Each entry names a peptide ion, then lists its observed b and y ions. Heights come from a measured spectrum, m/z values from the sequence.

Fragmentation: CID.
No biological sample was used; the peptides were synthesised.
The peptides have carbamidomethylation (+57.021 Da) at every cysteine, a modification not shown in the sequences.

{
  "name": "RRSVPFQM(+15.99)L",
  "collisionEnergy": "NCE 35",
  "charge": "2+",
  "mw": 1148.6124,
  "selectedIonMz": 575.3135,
  "peak_mz": [993.519, 871.490, 837.417, 750.385, 743.431, 651.317, 596.363, 554.264, 509.766, 499.310, 436.248, 407.196, 400.242, 372.219, 313.210, 279.137, 250.159],
  "height": [471, 561, 366, 2051, 886, 6943, 61, 1166, 9999, 3654, 5795, 885, 600, 941, 1666, 751, 59],
  "ion": ["y8", "b7", "y7", "y6", "b6", "y5", "b5", "y4", "b8 2+", "b4", "b7 2+", "y3", "b3", "b6 2+", "b2", "y2", "b4 2+"]
}

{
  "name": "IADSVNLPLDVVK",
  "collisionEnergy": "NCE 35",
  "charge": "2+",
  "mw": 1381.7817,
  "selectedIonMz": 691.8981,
  "peak_mz": [1269.705, 1236.683, 1198.668, 1137.615, 1083.641, 1038.547, 996.609, 923.520, 897.540, 810.436, 783.497, 713.383, 670.413, 635.356, 600.299, 573.361, 542.324, 498.808, 486.256, 449.274, 345.250, 300.155],
  "height": [257, 776, 2219, 910, 1251, 417, 1769, 215, 8705, 64, 3698, 2917, 9999, 246, 1755, 200, 43, 116, 1653, 20, 418, 775],
  "ion": ["y12", "b12", "y11", "b11", "y10", "b10", "y9", "b9", "y8", "b8", "y7", "b7", "y6", "y12 2+", "b6", "y5", "y10 2+", "y9 2+", "b5", "y8 2+", "y3", "b3"]
}

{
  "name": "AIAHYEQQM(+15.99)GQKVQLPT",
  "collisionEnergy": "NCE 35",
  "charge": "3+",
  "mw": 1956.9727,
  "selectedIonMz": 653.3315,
  "peak_mz": [1402.699, 1273.657, 1273.563, 1145.598, 1145.504, 1088.483, 1017.540, 941.448, 887.433, 871.438, 870.504, 814.896, 813.483, 813.389, 783.385, 750.867, 701.333, 685.424, 685.330, 637.332, 637.285, 573.303, 573.256, 557.329, 556.288, 544.745, 509.273, 471.227, 458.261, 435.756, 407.245, 407.198, 393.224, 330.202, 217.118, 185.128],
  "height": [1, 128, 128, 8, 8, 53, 18, 80, 17, 9999, 128, 1631, 86, 86, 19, 321, 85, 102, 102, 110, 110, 79, 79, 31, 18, 175, 22, 46, 45, 8, 14, 14, 14, 182, 767, 1],
  "ion": ["y12", "y11", "b11", "y10", "b10", "b9", "y9", "b8", "y15 2+", "b15 2+", "y8", "b14 2+", "y7", "b7", "y13 2+", "b13 2+", "b12 2+", "y6", "b6", "y11 2+", "b11 2+", "y10 2+", "b10 2+", "y5", "b5", "b9 2+", "y9 2+", "b8 2+", "y4", "y8 2+", "y7 2+", "b7 2+", "b4", "y3", "y2", "b2"]
}

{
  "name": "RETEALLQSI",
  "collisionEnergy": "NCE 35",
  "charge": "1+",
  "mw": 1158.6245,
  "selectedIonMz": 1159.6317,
  "peak_mz": [1028.537, 1003.531, 941.505, 813.446, 773.440, 700.362, 644.398, 587.278, 573.361, 516.241, 460.277, 387.199],
  "height": [9999, 506, 9091, 5590, 347, 4592, 383, 1914, 1566, 9062, 63, 1404],
  "ion": ["b9", "y9", "b8", "b7", "y7", "b6", "y6", "b5", "y5", "b4", "y4", "b3"]
}

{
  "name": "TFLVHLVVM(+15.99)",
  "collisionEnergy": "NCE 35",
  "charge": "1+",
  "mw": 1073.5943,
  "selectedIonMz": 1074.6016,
  "peak_mz": [973.554, 909.556, 826.486, 810.487, 713.401, 711.419, 614.333, 598.335, 477.274, 461.276, 364.190, 362.207],
  "height": [36, 9525, 328, 9999, 392, 6035, 1545, 1345, 133, 135, 41, 103],
  "ion": ["y8", "b8", "y7", "b7", "y6", "b6", "y5", "b5", "y4", "b4", "y3", "b3"]
}

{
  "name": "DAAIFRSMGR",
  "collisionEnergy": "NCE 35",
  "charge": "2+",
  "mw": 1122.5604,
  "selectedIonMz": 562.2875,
  "peak_mz": [1008.541, 949.456, 937.504, 892.435, 866.466, 761.394, 753.382, 674.362, 606.314, 518.261, 504.774, 475.232, 469.255, 450.213, 433.737, 381.201, 377.195, 371.193, 363.181, 303.661, 258.108, 232.140, 187.071, 175.119],
  "height": [1, 345, 20, 122, 26, 62, 103, 187, 27, 66, 9999, 26, 296, 481, 169, 2, 120, 111, 88, 60, 579, 63, 307, 83],
  "ion": ["y9", "b9", "y8", "b8", "y7", "b7", "y6", "b6", "y5", "b5", "y9 2+", "b9 2+", "y8 2+", "y4", "y7 2+", "b7 2+", "y6 2+", "b4", "y3", "y5 2+", "b3", "y2", "b2", "y1"]
}

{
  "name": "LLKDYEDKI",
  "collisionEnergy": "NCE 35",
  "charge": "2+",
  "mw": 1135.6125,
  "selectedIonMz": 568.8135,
  "peak_mz": [1023.536, 1005.525, 910.452, 877.430, 782.357, 762.403, 667.330, 633.361, 512.271, 504.266, 503.266, 470.297, 455.729, 439.219, 375.224, 355.270, 334.169, 317.184, 260.197, 227.175],
  "height": [659, 1179, 6142, 4563, 5165, 3974, 2483, 1105, 9999, 612, 3967, 2424, 9926, 98, 2771, 718, 7, 51, 1590, 1671],
  "ion": ["y8", "b8", "y7", "b7", "y6", "b6", "y5", "b5", "y8 2+", "y4", "b8 2+", "b4", "y7 2+", "b7 2+", "y3", "b3", "y5 2+", "b5 2+", "y2", "b2"]
}

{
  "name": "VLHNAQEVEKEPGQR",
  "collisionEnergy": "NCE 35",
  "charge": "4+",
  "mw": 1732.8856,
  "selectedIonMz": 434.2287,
  "peak_mz": [1020.511, 891.468, 843.432, 792.400, 780.394, 716.365, 714.389, 692.844, 663.357, 639.328, 600.304, 586.294, 545.613, 536.275, 535.299, 520.599, 507.918, 477.912, 471.754, 464.262, 458.905, 457.252, 446.238, 426.554, 424.218, 422.220, 400.539, 396.704, 383.540, 360.199, 357.852, 357.698, 350.219, 332.182, 314.838, 303.178, 293.651, 268.153, 232.634, 229.130, 213.160, 180.603, 175.119, 152.092],
  "height": [118, 60, 56, 723, 34, 49, 187, 116, 795, 1158, 802, 928, 2793, 9999, 917, 3073, 1660, 227, 8105, 326, 378, 2529, 598, 972, 168, 6625, 809, 2856, 394, 893, 1333, 1333, 707, 2827, 2114, 308, 88, 543, 91, 1748, 271, 20, 321, 44],
  "ion": ["b9", "b8", "y7", "b7", "b14 2+", "b13 2+", "y6", "y12 2+", "b6", "b11 2+", "y10 2+", "y5", "y14 3+", "y9 2+", "b5", "b14 3+", "y13 3+", "b13 3+", "y8 2+", "b4", "b12 3+", "y4", "b8 2+", "b11 3+", "y11 3+", "y7 2+", "y10 3+", "b7 2+", "b10 3+", "y3", "y9 3+", "y6 2+", "b3", "b6 2+", "y8 3+", "y2", "y5 2+", "b5 2+", "b4 2+", "y4 2+", "b2", "y3 2+", "y1", "y2 2+"]
}

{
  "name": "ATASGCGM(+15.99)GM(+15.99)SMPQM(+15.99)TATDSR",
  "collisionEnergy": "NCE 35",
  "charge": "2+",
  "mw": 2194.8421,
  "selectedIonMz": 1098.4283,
  "peak_mz": [1934.706, 1819.679, 1808.674, 1718.631, 1648.643, 1647.594, 1591.622, 1546.546, 1444.587, 1399.511, 1387.565, 1271.452, 1240.530, 1174.400, 1153.498, 1043.359, 1022.457, 1012.386, 976.867, 956.327, 933.351, 925.404, 809.292, 797.346, 796.315, 752.270, 722.797, 650.310, 549.263, 478.226, 388.183, 377.178],
  "height": [203, 167, 45, 464, 288, 186, 146, 186, 519, 232, 128, 123, 696, 1822, 700, 144, 9999, 1277, 592, 281, 1024, 350, 79, 612, 70, 62, 74, 870, 336, 566, 143, 377],
  "ion": ["b19", "b18", "y16", "b17", "y15", "b16", "y14", "b15", "y13", "b14", "y12", "b13", "y11", "b12", "y10", "b11", "y9", "y19 2+", "y18 2+", "b10", "y17 2+", "y8", "b9", "y7", "y14 2+", "b8", "y13 2+", "y6", "y5", "y4", "b5", "y3"]
}

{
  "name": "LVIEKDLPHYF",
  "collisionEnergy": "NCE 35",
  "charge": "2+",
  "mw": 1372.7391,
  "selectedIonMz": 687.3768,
  "peak_mz": [1260.662, 1208.667, 1161.594, 1048.510, 1045.604, 919.467, 908.545, 811.492, 791.372, 698.408, 676.345, 630.835, 604.837, 583.381, 581.301, 563.261, 524.759, 523.306, 466.208, 460.237, 455.286, 406.250, 396.190, 329.150, 326.244, 292.194, 213.160],
  "height": [21, 304, 1086, 1031, 1310, 1218, 402, 2607, 1529, 1022, 1492, 821, 9999, 759, 4697, 2695, 954, 4951, 801, 518, 577, 227, 227, 890, 287, 99, 565],
  "ion": ["y10", "b10", "y9", "y8", "b9", "y7", "b8", "b7", "y6", "b6", "y5", "y10 2+", "b10 2+", "b5", "y9 2+", "y4", "y8 2+", "b9 2+", "y3", "y7 2+", "b4", "b7 2+", "y6 2+", "y2", "b3", "b5 2+", "b2"]
}

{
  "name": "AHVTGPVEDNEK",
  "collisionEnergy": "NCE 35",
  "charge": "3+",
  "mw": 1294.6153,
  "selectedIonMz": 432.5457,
  "peak_mz": [887.411, 791.405, 733.336, 662.362, 634.268, 575.262, 563.294, 544.267, 510.741, 505.225, 494.733, 466.241, 453.719, 444.209, 409.219, 396.206, 390.198, 331.685, 317.638, 282.150, 276.155, 253.116, 209.103, 205.113, 147.113],
  "height": [6, 33, 1307, 1637, 9950, 323, 618, 157, 190, 2981, 188, 3086, 276, 250, 273, 4038, 408, 7890, 9999, 7485, 96, 41, 72, 17, 59],
  "ion": ["y8", "b8", "y6", "b7", "y5", "b11 2+", "b6", "y10 2+", "b10 2+", "y4", "y9 2+", "b5", "b9 2+", "y8 2+", "b4", "b8 2+", "y3", "b7 2+", "y5 2+", "b6 2+", "y2", "y4 2+", "b2", "b4 2+", "y1"]
}

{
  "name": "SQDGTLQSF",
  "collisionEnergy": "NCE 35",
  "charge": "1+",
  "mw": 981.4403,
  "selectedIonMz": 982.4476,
  "peak_mz": [895.416, 817.369, 767.357, 730.337, 652.330, 602.278, 595.309, 494.261, 489.194, 388.146, 381.177, 331.125],
  "height": [150, 7592, 5590, 9999, 1416, 6523, 439, 1610, 1216, 124, 1196, 285],
  "ion": ["y8", "b8", "y7", "b7", "y6", "b6", "y5", "y4", "b5", "b4", "y3", "b3"]
}